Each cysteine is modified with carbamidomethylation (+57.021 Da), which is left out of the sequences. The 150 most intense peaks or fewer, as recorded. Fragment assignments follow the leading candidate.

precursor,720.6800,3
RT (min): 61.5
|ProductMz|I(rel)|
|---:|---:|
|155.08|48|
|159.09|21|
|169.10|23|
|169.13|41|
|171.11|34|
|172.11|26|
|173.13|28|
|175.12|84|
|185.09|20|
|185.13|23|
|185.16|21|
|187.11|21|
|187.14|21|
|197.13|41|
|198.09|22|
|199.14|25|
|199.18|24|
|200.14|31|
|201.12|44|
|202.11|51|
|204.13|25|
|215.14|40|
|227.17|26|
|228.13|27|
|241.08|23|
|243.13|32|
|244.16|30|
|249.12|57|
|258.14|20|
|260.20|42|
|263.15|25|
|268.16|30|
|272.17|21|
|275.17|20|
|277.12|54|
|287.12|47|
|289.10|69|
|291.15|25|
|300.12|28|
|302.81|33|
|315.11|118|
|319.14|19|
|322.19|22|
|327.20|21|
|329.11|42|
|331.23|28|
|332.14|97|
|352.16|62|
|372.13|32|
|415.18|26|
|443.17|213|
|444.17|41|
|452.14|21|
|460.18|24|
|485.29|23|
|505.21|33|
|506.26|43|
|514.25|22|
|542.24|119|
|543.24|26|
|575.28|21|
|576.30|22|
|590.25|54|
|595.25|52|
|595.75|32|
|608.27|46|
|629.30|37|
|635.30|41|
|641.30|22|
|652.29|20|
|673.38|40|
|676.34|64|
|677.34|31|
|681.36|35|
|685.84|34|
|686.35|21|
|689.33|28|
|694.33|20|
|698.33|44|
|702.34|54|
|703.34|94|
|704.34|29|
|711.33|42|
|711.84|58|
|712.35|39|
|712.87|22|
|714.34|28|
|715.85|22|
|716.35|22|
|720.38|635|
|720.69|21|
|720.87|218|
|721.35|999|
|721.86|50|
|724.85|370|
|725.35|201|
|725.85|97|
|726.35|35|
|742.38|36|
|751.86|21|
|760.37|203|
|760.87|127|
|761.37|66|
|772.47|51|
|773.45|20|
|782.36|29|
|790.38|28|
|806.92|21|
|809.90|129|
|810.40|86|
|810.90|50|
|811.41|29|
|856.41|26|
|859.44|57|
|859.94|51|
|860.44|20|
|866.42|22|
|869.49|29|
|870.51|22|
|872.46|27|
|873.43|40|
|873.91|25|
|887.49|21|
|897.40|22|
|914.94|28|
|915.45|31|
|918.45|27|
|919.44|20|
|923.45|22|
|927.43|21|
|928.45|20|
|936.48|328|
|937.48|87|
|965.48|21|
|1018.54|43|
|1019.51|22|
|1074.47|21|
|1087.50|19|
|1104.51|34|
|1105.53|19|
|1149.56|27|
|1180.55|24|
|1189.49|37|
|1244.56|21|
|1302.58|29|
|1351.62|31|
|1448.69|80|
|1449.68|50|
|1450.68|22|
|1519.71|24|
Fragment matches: 260.20 y2 +IK, 331.23 y3 +A, 772.47 y7, 887.49 y8 +D, 1018.54 y9 +M, 1149.56 y10 +M, 575.28 y10++, 1351.62 y12 +SD, 1448.69 y13 +P, 724.85 y13++, 1519.71 y14 +A, 760.37 y14++, 809.90 y15++ +V, 859.44 y16++ +V, 923.45 y17++ +Q, 155.08 b2 +(+26)-AG, 315.11 b3 +C, 443.17 b4 +Q, 542.24 b5 +V, 641.30 b6 +V, 869.49 y8-H2O, 715.85 y13-H2O++, 751.86 y14-NH3++, 914.94 y17-NH3++, 694.33 b7-H2O, 287.12 a3, 514.25 a5, 268.16 int. VAP, 300.12 int. PSD, 327.20 int. QVV, 444.17 b4 iso1, 543.24 b5 iso1, 716.35 y13-H2O++ iso1, 725.35 y13++ iso1, 725.85 y13++ iso2, 726.35 y13++ iso3, 760.87 y14++ iso1, 761.37 y14++ iso2, 810.40 y15++ iso1, 810.90 y15++ iso2, 811.41 y15++ iso3, 859.94 y16++ iso1, 860.44 y16++ iso2, 915.45 y17-NH3++ iso1, 1449.68 y13 iso1, 1450.68 y13 iso2
Top candidate: (+26)-AGCQVVAPSDMMDGRVEAIK, probability 90%
Modified residues: an acetaldehyde adduct on the N-terminus; Calculated mass: 2159.0173 Da; Cleavages seen: 13 of 19; Protein: Delta-aminolevulinic acid dehydratase (Alad, P10518); Residues: 160-179; Stretches of unproven order: A1-G2, S9-D10, G14-E17, I19-K20

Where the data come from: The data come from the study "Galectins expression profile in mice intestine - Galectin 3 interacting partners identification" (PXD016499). The sample was obtained from Mus musculus. Recorded for this sample: strain: C57BL/6; material: jejunum enterocytes. Digestion enzyme: trypsin. MS/MS fragmentation: HCD.